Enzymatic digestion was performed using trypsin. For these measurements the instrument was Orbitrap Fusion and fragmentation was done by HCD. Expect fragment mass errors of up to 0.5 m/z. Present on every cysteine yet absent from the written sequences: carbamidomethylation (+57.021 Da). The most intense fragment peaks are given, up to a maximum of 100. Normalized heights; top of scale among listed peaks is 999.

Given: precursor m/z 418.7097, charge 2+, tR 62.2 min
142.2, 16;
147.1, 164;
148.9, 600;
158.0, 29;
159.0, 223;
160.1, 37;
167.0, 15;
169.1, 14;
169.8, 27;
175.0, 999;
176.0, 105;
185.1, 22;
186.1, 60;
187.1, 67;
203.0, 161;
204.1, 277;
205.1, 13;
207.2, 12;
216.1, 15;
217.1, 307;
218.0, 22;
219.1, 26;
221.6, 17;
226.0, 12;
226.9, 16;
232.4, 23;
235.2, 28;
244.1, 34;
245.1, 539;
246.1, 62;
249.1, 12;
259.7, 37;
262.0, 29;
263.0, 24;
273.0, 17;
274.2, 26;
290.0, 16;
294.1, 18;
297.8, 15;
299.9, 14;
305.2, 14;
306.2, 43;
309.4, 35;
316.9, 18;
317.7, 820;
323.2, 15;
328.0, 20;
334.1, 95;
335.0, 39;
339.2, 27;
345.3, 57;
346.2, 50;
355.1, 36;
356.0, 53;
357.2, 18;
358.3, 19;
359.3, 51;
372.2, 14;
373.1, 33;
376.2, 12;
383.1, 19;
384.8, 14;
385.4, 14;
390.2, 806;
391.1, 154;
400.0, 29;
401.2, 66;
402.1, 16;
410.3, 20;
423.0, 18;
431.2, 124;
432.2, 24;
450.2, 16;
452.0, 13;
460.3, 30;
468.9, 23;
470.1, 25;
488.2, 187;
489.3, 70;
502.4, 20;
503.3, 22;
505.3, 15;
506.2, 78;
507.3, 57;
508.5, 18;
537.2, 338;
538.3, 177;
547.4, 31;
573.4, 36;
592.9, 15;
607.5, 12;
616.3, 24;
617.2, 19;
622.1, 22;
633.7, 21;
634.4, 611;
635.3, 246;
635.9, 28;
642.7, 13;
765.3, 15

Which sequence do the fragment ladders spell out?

The precursor m/z of 418.7097 at charge 2+ translates to a neutral mass of 835.405 Da.

y series, reading in from the C-terminus, initial value water plus a proton (19.018):
y1 147.1: +128.1 = K/Q
y2 204.1: +57.0 = G
y3 390.2: +186.1 = W
y4 537.2: +147.0 = F
y5 634.4: +97.2 = P
MH+ minus the last y ion: 202.0 = a gap consistent with A + M, or D + S, or T + T

So far the sequence reads [202.0 Da]PFWG(K/Q), with masses in place of the unread parts.

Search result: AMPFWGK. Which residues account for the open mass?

The gap of 202.0 is AM, calculated 202.078.
Calculated mass 835.405 Da; observed 835.405 Da.

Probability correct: 99%
Fragment matches: y1+ (147.1), immonium W (159.0), a2+ (175.0), b2-H2O+ (185.1), b2+ (203.0), y2+ (204.1), y5++ (317.7), y3-NH3+ (373.1), y3+ (390.2), y3+ iso1 (391.1), y4+ (537.2), y5+ (634.4), y5+ iso1 (635.3)